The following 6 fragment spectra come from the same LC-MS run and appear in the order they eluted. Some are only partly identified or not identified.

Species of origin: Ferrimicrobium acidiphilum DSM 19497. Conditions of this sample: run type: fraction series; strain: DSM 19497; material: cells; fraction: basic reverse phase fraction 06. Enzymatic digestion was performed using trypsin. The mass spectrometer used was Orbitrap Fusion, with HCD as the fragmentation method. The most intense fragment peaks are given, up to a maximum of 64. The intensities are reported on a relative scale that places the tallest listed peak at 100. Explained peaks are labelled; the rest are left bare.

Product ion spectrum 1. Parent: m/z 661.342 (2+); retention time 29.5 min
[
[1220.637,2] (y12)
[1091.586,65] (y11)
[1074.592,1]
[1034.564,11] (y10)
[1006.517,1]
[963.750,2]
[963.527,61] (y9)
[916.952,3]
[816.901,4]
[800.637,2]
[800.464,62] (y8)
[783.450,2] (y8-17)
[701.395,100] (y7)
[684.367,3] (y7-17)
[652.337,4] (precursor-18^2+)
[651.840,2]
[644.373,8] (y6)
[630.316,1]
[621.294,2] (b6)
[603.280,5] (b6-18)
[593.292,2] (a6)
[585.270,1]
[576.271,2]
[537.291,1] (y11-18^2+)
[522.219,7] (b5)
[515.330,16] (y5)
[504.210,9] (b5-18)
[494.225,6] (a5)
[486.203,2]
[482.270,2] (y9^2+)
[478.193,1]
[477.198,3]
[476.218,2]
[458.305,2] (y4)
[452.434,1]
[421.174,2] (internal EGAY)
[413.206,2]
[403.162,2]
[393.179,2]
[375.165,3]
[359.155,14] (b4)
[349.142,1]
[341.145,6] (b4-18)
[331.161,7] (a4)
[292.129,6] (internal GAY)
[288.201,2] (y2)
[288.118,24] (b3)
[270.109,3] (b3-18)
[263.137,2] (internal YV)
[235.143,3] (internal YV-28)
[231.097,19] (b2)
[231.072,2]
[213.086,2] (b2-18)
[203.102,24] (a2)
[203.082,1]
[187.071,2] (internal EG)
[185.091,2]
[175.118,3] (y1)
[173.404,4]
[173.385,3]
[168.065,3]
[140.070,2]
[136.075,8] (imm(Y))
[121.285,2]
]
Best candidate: TEGAYVGEGGLLR
Match confidence: confident
Cleavages seen: 11 of 12 | Source protein: 3-isopropylmalate dehydrogenase (leuB, A0A0D8FWL2) | Organism: Ferrimicrobium acidiphilum | Precursor neutral mass: 1320.669 Da | Residues whose order the peaks leave open: G10-L11

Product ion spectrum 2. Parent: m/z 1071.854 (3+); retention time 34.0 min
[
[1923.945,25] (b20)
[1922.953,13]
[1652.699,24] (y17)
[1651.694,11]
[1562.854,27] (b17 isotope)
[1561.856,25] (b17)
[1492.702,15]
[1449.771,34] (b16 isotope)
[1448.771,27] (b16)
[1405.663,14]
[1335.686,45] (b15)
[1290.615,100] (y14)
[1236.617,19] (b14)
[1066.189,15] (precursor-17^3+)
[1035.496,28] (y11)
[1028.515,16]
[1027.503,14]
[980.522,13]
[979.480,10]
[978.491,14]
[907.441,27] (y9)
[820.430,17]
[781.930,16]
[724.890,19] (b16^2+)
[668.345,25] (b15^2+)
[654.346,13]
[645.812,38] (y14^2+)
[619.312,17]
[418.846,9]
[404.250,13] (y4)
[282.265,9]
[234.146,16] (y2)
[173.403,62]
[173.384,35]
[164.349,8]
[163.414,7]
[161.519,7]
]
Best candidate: ALLAAHGWSAGSGGVLIC(cam)SN(deam)PGTGASQC(cam)GAGISK
Match confidence: probable
Cleavages seen: 9 of 33 | Source protein: Bacterial extracellular solute-binding protein (FEAC_02050, A0A0D8FX36) | Organism: Ferrimicrobium acidiphilum | Precursor neutral mass: 3212.540 Da | Residues whose order the peaks leave open: A1-G14, C18-N20, P21-T23, G24-A25, S26-A30, G31-I32, S33-K34

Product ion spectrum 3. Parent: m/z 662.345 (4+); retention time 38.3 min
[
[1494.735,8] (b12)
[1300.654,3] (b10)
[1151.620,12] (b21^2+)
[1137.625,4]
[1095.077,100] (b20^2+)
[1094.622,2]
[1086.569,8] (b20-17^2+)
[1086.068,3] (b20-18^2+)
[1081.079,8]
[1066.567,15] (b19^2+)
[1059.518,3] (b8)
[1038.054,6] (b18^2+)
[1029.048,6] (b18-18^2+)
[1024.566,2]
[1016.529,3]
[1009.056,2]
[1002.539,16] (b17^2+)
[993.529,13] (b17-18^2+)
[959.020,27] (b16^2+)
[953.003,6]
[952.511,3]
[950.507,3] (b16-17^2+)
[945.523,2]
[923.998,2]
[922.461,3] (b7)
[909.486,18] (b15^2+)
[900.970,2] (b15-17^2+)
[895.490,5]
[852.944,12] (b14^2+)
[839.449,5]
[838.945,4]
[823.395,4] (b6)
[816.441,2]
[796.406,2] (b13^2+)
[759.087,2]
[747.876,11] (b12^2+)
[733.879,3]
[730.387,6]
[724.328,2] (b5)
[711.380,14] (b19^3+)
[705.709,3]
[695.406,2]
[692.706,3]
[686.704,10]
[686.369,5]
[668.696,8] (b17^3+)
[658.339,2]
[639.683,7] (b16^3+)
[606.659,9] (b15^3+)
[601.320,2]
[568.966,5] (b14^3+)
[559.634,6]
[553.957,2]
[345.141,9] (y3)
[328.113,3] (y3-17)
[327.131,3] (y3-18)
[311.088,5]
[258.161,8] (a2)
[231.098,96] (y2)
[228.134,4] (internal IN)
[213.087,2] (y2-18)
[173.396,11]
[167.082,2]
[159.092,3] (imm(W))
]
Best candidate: WVDWHVVHQLGHPILVSAGGINPD
Match confidence: confident
Cleavages seen: 16 of 23 | Source protein: Putative lipoprotein YerB (yerB, A0A0D8FX20) | Organism: Ferrimicrobium acidiphilum | Precursor neutral mass: 2645.351 Da | Residues whose order the peaks leave open: W1-H5, Q9-L10, G11-H12, P23-D24

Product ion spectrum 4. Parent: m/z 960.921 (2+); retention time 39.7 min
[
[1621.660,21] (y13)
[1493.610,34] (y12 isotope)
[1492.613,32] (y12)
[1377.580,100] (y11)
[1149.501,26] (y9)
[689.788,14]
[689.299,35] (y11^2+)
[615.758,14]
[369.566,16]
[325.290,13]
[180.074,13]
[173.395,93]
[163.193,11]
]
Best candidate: VSIEDPMAEEDWEGWK
Match confidence: probable
Cleavages seen: 4 of 15 | Source protein: Enolase (eno, A0A0D8FVC8) | Organism: Ferrimicrobium acidiphilum | Precursor neutral mass: 1919.827 Da | Residues whose order the peaks leave open: V1-I3, P6-M7, A8-K16

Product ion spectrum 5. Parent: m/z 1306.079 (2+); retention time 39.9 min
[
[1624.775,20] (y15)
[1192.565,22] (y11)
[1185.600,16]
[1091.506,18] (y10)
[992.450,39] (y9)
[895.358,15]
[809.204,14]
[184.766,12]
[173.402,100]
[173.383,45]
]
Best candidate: DEVDDANDLAM(ox)TLTVN(deam)GELMQSGR
Match confidence: unlikely
Other contenders: DEVDDANDLAM(ox)TLTVNGELMQ(deam)SGR, unlikely
Precursor neutral mass: 2610.143 Da

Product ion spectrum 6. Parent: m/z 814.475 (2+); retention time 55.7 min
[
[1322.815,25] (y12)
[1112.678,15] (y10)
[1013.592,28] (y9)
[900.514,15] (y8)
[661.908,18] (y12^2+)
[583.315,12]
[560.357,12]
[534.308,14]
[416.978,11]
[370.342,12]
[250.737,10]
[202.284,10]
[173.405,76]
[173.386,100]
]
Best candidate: YAAPLVIAVIEELAR
Match confidence: probable
Cleavages seen: 4 of 14 | Source protein: Peptidase M20 dimerisation domain-containing protein (FEAC_27960, A0A0D8FQP2) | Organism: Ferrimicrobium acidiphilum | Precursor neutral mass: 1626.935 Da | Residues whose order the peaks leave open: Y1-A3, P4-L5, A8-R15